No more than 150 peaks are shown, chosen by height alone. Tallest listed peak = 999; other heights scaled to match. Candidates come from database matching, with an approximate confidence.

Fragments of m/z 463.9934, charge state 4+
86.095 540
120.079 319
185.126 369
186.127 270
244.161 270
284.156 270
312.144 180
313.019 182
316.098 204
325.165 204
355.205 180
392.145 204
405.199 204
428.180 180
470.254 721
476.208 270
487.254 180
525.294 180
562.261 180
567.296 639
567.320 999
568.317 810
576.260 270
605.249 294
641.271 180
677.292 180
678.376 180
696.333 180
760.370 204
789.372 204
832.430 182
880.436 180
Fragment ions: 244.161: y2; 470.254: y4; 567.320: y5; 284.156: y5^2+; 696.333: y6; 476.208: b4; 605.249: b5; 789.372: b7; 186.127: a2; 185.126: internal AI; 86.095: imm L/I; 120.079: imm F
Match: NVFDEAILAALEPPEPK
Probability: 90%
Other candidates: none
PTMs: none
Theoretical neutral mass: 1851.9618 Da
Backbone bonds with an ion: 7 of 16
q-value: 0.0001

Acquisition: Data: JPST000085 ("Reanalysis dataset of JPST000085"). The specimen is from Homo sapiens. Deep single-shot proteome profiling of a human induced pluripotent stem cell line using a two-meter monolithic silica C18 capillary column without prefractionation. There are no experimental groups; runs appear to be repeated analyses of three samples. Experimental condition: strain: 585A1 induced pluripotent stem cell line; material: cells. For digestion, trypsin was used. Instrument: TripleTOF 5600.